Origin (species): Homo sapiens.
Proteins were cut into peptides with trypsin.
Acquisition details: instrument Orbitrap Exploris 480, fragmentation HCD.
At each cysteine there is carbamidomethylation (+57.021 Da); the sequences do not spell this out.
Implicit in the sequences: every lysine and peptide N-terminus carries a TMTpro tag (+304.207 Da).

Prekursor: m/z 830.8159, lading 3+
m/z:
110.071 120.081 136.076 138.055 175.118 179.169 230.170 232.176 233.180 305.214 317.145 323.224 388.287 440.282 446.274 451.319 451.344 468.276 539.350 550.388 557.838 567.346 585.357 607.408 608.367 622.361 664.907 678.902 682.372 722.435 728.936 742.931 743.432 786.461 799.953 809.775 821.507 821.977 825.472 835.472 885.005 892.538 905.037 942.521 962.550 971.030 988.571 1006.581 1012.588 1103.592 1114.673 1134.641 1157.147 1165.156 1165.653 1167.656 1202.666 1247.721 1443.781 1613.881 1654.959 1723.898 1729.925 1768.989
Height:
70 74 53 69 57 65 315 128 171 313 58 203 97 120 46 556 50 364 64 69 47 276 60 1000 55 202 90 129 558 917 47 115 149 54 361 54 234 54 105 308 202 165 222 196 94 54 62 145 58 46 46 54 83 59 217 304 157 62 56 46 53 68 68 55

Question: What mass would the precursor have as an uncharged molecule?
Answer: 2489.426 Da, i.e. (m/z − 1.00728) × 3.

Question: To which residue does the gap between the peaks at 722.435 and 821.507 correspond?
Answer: Subtraction gives 99.072, which matches the residue mass of valine (V) (99.068).

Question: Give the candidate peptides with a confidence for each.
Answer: YVN[+0.9840]KEIQNAVN[+0.9840]GVK [99%]

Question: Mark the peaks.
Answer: 136.08 = imm(Y); 305.21 = cleaved tag; 440.28 = a1; 451.32 = y1; 468.28 = b1; 539.35 = a2; 550.39 = y2; 557.84 = b4^2; 567.35 = b2; 607.41 = y3; 622.36 = b5^2; 678.90 = b6^2; 682.37 = b3; 722.44 = y4; 742.93 = b7^2; 743.43 = b7^2 M+1; 799.95 = b8^2; 821.51 = y5; 835.47 = b9^2; 885.01 = b10^2; 892.54 = y6; 905.04 = y11^2; 942.52 = b11^2; 962.55 = y12^2; 971.03 = b12^2; 1006.58 = y7; 1114.67 = b4; 1134.64 = y8; 1247.72 = y9; 1768.99 = b10

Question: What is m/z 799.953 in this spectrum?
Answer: The identity of the m/z 799.953 peak is b8^2: the first 8 residues (YVNKEIQN), charge 2+.

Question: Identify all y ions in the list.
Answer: y1, y2, y3, y4, y5, y6, y7, y8, y9, y11 and y12.

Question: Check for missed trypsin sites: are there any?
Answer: 1, after K4.